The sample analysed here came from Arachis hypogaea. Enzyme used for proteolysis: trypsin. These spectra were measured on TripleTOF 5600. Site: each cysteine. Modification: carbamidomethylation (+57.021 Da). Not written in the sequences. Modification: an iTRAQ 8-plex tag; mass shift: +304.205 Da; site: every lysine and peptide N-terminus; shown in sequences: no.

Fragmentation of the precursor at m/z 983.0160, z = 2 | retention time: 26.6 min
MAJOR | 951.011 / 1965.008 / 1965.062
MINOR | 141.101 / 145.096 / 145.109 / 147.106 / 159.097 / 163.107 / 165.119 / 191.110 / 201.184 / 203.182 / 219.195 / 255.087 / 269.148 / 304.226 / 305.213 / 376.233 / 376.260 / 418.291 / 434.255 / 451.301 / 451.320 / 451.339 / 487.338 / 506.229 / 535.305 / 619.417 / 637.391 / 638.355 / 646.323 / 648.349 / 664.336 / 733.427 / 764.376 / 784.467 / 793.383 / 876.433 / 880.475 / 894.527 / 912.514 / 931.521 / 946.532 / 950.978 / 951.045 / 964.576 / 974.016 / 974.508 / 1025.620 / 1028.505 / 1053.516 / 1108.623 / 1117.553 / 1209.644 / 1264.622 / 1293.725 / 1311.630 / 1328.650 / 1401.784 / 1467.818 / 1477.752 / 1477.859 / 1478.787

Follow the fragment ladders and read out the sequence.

Charge 2+ and m/z 983.0160 put the neutral mass of the precursor at 1964.017 Da.

Take water plus a proton (19.018) as the start and read the y series from the C-terminus:
y1 451.320: +432.302 = K(+304.21)
y2 637.391: +186.071 = W
y3 784.467: +147.076 = F
y4 912.514: +128.047 = Q
Between the last y ion and the whole peptide (MH+): 1052.51 = an unresolved gap

b series, read from the N-terminus, beginning at a proton (1.007):
b1 434.255: +433.248 = E with the terminal +304.21
b2 535.305: +101.050 = T
b3 664.336: +129.031 = E
b4 793.383: +129.047 = E
b6 1053.516: +260.133 = possibly F + L/I, or L/I + M(+15.99), or P + Y (order not shown)
b8 1328.650: +275.134 = possibly F + Q (order not shown)
The gap from the last b ion to the whole peptide (MH+, less water) is 618.36, which corresponds to possibly K(+304.21) + W (order not shown)

That gives ETEE[260.133 Da]QFWK; these steps do not settle the rest.

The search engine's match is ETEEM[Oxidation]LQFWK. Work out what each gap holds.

260.133 = M[Oxidation]L (calculated 260.119)
The whole peptide comes to 1964.017 Da, against 1964.017 measured.

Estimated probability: 0.99
Ion assignments: 305.21 is intact tag | 434.26 is b1 | 451.32 is y1 | 535.31 is b2 | 637.39 is y2 | 646.32 is b3-H2O | 664.34 is b3 | 784.47 is y3 | 793.38 is b4 | 912.51 is y4 | 974.02 is precursor-H2O^2 | 974.51 is precursor-NH3^2 | 1025.62 is y5 | 1053.52 is b6 | 1311.63 is b8-NH3 | 1328.65 is b8